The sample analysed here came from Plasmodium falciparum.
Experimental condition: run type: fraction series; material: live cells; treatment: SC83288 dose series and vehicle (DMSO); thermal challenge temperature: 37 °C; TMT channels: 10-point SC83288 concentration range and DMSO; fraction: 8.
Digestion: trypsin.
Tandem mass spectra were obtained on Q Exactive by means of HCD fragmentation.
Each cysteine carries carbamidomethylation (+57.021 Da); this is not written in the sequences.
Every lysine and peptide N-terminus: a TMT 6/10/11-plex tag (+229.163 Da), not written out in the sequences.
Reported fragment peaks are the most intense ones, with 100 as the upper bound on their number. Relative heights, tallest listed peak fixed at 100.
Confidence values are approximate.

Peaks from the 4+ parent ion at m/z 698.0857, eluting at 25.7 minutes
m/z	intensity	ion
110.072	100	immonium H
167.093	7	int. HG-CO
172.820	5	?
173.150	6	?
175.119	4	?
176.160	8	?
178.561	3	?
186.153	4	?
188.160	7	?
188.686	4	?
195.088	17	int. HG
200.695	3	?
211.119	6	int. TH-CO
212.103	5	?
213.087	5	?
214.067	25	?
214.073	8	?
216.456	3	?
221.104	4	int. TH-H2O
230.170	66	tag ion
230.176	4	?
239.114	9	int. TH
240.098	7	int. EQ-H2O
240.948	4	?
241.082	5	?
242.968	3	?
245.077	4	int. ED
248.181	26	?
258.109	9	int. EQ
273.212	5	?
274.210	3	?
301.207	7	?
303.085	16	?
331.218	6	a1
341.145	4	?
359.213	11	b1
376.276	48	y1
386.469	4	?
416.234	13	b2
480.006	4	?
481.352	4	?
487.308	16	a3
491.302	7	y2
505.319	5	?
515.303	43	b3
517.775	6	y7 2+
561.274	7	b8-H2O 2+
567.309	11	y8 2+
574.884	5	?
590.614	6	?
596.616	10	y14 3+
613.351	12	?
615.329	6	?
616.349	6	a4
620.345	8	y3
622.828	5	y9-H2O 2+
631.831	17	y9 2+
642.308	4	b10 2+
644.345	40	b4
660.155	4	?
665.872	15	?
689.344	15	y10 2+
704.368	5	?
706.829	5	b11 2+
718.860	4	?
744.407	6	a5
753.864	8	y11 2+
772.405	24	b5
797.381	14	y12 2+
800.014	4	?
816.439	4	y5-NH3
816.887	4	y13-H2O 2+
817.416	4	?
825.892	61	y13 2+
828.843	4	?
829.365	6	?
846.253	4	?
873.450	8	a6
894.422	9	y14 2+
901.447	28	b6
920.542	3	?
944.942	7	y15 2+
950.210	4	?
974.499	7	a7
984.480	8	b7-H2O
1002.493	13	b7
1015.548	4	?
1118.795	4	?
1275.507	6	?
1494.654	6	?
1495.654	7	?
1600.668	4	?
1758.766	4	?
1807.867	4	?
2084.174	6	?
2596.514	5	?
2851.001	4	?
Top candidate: EGVEQETHGSEDEVSNGREDK, very strong
Molecular formula: C107[13C]8H183N31[15N]2O47; Calculated mass: 2788.3153 Da; Error: -0.6 ppm; Explained intensity: 69%; Cleavages seen: 17 of 20; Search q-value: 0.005; Neutral mass: 2788.314 Da; Termini: one end was not made by the enzyme; Order not fixed by the main ion series: S15-R18